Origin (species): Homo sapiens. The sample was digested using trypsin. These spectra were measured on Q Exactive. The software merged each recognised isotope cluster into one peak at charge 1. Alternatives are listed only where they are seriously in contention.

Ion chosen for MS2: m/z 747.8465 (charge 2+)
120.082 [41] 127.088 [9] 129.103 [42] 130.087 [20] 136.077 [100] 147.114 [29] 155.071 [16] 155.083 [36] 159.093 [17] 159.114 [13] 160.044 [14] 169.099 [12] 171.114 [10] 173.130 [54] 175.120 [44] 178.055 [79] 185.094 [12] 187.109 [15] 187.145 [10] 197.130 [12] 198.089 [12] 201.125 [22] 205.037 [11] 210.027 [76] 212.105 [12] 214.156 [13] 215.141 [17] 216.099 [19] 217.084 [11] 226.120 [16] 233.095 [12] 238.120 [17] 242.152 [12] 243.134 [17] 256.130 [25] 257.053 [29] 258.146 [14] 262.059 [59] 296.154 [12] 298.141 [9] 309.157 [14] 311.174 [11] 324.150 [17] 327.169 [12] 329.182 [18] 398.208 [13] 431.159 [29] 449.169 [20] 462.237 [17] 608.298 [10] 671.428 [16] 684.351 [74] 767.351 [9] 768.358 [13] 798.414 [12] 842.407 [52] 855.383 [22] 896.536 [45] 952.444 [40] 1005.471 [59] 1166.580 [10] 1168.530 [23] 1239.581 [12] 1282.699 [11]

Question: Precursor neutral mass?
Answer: Applying (m/z − 1.00728) × 2 yields 1493.678 Da.

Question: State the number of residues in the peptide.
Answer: The peptide has 14 residues.

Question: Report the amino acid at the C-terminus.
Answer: R = arginine.

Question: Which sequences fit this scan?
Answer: {"PGTAYYSFSATSSR": 0.99}

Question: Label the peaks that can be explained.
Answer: Imm-Y (136.08); y(9) (1005.47); y(8) (842.41); y(1) (175.12); Imm-F (120.08); b(2) (155.08); b(3) (256.13); y(10) (1168.53); b(3)-H2O (238.12); b(4)-H2O (309.16); y(11) (1239.58); b(4) (327.17); a(2) (127.09)

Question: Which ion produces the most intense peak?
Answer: You are looking at Imm-Y at m/z 136.077, which corresponds to the immonium ion of tyrosine.